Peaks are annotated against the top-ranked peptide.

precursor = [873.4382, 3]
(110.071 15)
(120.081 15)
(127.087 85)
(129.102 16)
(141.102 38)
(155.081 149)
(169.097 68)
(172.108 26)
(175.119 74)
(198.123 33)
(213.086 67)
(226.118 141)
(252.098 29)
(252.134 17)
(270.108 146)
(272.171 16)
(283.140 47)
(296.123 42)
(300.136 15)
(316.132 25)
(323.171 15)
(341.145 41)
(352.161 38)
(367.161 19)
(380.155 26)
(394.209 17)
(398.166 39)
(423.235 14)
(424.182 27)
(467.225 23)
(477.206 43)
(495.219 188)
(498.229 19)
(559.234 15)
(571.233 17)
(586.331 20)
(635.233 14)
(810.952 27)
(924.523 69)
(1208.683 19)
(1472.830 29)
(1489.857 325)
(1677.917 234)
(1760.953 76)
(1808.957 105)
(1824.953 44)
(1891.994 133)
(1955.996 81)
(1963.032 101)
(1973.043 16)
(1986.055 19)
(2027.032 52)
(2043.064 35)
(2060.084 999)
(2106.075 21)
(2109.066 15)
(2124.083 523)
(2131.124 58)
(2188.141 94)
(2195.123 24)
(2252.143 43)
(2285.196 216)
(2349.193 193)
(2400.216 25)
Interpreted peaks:
| m/z | ion |
|---|---|
| 175.119 | y1 +R |
| 586.331 | y6 |
| 924.523 | y10 |
| 1208.683 | y12 +QR |
| 1489.857 | y15 +PAI |
| 810.952 | y16++ +M |
| 1677.917 | y17 +G |
| 1808.957 | y18 +M |
| 1955.996 | y19 +M(ox) |
| 2027.032 | y20 +A |
| 2124.083 | y21 +P |
| 2195.123 | y22 +A |
| 2252.143 | y23 +G |
| 2349.193 | y24 +P |
| 155.081 | b2 +GP |
| 270.108 | b3 +D |
| 367.161 | b4 +P |
| 424.182 | b5 +G |
| 495.219 | b6 +A |
| 1472.830 | y15-NH3 |
| 1891.994 | y19-CH4SO |
| 1963.032 | y20-CH4SO |
| 2060.084 | y21-CH4SO |
| 2106.075 | y21-H2O |
| 2131.124 | y22-CH4SO |
| 2188.141 | y23-CH4SO |
| 2285.196 | y24-CH4SO |
| 2400.216 | y25-CH4SO |
| 252.098 | b3-H2O |
| 477.206 | b6-H2O |
| 127.087 | a2 |
| 467.225 | a6 |
| 141.102 | internal-AP-CO |
| 169.097 | internal-AP |
| 213.086 | internal-PD |
| 226.118 | internal-PGA |
| 300.136 | internal-MPA |
| 316.132 | internal-PAM(ox) |
| 323.171 | internal-PGAP |
| 341.145 | internal-DPGA |
| 394.209 | internal-PGAPA |
| 635.233 | internal-PAM(ox)MGM |
Possible identities:
- GPDPGAPAM(ox)MGMPAIQRPGLAPATAAR (0.50)
- GPDPGAPAMM(ox)GMPAIQRPGLAPATAAR (0.45)
The site of the modification is ambiguous.
Precursor neutral mass: 2617.293 Da

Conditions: The study's record names Spodoptera frugiperda and Trichoplusia ni. The digest was prepared with trypsin. Processing: isotope clusters collapsed and converted to charge 1; other peaks left as measured.